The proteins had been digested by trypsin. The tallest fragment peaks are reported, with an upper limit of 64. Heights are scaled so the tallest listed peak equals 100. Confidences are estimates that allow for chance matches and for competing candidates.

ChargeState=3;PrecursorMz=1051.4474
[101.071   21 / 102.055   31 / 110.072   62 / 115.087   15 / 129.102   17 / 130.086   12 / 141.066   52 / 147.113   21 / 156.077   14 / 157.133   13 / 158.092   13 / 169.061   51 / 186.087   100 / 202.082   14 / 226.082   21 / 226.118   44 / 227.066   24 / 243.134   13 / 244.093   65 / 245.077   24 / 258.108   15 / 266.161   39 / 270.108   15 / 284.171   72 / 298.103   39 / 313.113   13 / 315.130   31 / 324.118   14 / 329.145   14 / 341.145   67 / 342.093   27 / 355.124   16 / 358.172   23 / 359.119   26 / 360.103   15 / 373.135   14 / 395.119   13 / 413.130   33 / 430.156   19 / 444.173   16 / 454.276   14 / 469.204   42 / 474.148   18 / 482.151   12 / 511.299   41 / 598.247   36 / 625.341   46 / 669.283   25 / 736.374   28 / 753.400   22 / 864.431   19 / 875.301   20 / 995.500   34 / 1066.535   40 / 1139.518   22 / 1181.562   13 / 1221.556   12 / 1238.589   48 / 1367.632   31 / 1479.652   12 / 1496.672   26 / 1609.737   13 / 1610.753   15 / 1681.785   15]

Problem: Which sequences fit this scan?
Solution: ANEDDENSPQDQEALEEGDANQQNGGIHK
Probability correct: 99%
Other candidates: none in contention

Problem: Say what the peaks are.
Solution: 101.071 (imm Q); 102.055 (imm E); 110.072 (imm H); 129.102 (y1-H2O); 130.086 (y1-NH3); 147.113 (y1); 158.092 (a2); 169.061 (b2-NH3); 186.087 (b2); 202.082 (int NS); 226.082 (int NE-H2O); 226.118 (int PQ); 227.066 (int ED-H2O); 243.134 (int LE); 244.093 (int NE); 245.077 (int ED); 258.108 (int QE); 266.161 (y2-H2O); 284.171 (y2); 298.103 (b3-NH3); 315.130 (b3); 329.145 (int QEA); 341.145 (int PQD); 342.093 (int EDD-H2O); 355.124 (int DQE-H2O); 359.119 (int NED); 360.103 (int EDD); 373.135 (int DQE); 413.130 (b4-NH3); 430.156 (b4); 444.173 (int DQEA); 454.276 (y4); 469.204 (int PQDQ); 474.148 (int NEDD); 511.299 (y5); 598.247 (int PQDQE); 625.341 (y6); 669.283 (int PQDQEA); 736.374 (y7-NH3); 753.400 (y7); 864.431 (y8-NH3); 875.301 (b8); 995.500 (y9); 1066.535 (y10); 1139.518 (y21^2+); 1181.562 (y11); 1221.556 (y12-NH3); 1238.589 (y12); 1367.632 (y13); 1479.652 (y14-NH3); 1496.672 (y14)

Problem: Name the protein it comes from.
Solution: Lipoprotein(a) like 2, pseudogene (Lpal2, D3ZVB6), residues 24 to 52.

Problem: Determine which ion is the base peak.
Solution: That's b2 at m/z 186.087, in other words the first 2 residues (AN), charge 1+.

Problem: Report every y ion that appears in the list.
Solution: y1, y2, y4, y5, y6, y7, y9, y10, y11, y12, y13, y14 and y21.

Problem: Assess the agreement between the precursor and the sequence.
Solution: The calculated m/z comes out at 1051.4472, for an error of +0.2 ppm.